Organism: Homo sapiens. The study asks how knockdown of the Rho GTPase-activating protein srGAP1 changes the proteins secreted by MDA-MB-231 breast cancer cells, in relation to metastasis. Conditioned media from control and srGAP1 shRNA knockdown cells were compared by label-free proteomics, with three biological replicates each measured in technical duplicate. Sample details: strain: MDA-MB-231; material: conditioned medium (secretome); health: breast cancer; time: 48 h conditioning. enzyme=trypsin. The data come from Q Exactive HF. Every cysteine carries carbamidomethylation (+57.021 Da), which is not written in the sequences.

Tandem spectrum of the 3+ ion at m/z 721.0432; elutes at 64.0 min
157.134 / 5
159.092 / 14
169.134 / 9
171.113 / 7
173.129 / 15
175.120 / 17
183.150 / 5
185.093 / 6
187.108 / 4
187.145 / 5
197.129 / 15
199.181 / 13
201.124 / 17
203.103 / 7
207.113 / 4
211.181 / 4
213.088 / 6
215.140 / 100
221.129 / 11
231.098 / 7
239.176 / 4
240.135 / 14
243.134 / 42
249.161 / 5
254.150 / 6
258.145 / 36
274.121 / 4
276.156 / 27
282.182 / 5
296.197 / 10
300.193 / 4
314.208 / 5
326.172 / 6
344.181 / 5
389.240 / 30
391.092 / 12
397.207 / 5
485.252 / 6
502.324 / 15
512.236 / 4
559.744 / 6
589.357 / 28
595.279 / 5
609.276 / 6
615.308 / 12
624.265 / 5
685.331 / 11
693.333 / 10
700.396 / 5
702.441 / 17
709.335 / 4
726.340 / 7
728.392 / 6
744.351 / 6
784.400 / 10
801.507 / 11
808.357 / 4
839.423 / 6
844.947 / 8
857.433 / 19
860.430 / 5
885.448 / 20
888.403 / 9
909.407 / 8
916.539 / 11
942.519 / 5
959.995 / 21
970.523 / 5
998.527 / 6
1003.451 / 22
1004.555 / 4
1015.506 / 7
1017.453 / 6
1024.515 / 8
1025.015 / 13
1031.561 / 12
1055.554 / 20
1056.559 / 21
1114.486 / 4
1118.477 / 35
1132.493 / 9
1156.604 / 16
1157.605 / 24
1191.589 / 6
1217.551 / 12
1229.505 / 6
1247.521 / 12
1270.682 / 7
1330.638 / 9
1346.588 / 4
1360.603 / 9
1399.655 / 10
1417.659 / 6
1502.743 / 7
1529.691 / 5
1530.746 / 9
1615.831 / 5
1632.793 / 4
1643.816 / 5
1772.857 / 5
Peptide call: IETELRDICN[Deamidated]DVLSLLEK
Confidence: high
Mods: deamidation on N10; Monoisotopic mass: 2160.0984 Da; Precursor mass error: +4.3 ppm; Share of listed intensity explained: 43%; Bond coverage: 14 of 17; Protein match: 14-3-3 protein zeta/delta (YWHAZ, P63104); Position in protein: 86-103; Protein's organism: Homo sapiens; Measured neutral mass: 2160.108 Da
What each peak is:
215.140: a2
243.134: b2
258.145: y2-18
276.156: y2
282.182: int(VLS-18)
296.197: int(LSL-18)
300.193: int(VLS)
314.208: int(LSL)
326.172: b3-18
344.181: b3
389.240: y3
391.092: int(CN[Deamidated]D)
502.324: y4
589.357: y5
702.441: y6
801.507: y7
839.423: b7-18
844.947: y14(2+)
857.433: b7
916.539: y8
959.995: y16(2+)
970.523: b8
1015.506: y17-18(2+)
1024.515: y17(2+)
1025.015: y17(2+) iso1
1031.561: y9
1191.589: y10
1360.603: b11
1772.857: b15